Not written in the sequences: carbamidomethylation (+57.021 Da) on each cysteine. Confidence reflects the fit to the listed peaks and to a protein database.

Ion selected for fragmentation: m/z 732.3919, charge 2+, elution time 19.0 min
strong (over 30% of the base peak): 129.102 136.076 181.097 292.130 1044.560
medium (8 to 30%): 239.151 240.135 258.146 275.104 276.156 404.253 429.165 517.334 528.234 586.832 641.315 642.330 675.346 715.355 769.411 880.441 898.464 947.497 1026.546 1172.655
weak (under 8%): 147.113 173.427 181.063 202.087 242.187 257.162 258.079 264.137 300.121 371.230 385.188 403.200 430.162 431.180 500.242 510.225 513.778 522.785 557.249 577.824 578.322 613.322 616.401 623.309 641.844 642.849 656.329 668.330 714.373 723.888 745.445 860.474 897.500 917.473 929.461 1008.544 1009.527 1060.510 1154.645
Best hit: YQKPSDEVLKEK (prob. 0.99)
Formula: C65H106N16O22; Monoisotopic mass: 1462.7668 Da; Intensity explained: 70%; Bond coverage: 10 of 11; Species: Fusobacterium nucleatum
What each peak is:
129.102 y1-H2O
136.076 Y immonium
147.113 y1
242.187 int LK
257.162 int QK
258.146 y2-H2O
264.137 a2
275.104 b2-NH3
276.156 y2
292.130 b2
300.121 int PSD
371.230 int LKE
403.200 b3-NH3
404.253 y3
429.165 int PSDE
431.180 int SDEV
513.778 y9-H2O++
517.334 y4
522.785 y9++
528.234 int PSDEV
577.824 y10-H2O++
578.322 y10-NH3++
586.832 y10++
616.401 y5
641.315 int PSDEVL
723.888 prec-NH3++
745.445 y6
860.474 y7
947.497 y8
1026.546 y9-H2O
1044.560 y9
1154.645 y10-H2O
1172.655 y10

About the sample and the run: Species sampled: Fusobacterium nucleatum subsp. nucleatum ATCC 23726. Sample conditions: strain: ATCC 23726. Protease used: trypsin. The peptide ions were fragmented by HCD; the mass spectrometer was Orbitrap Fusion.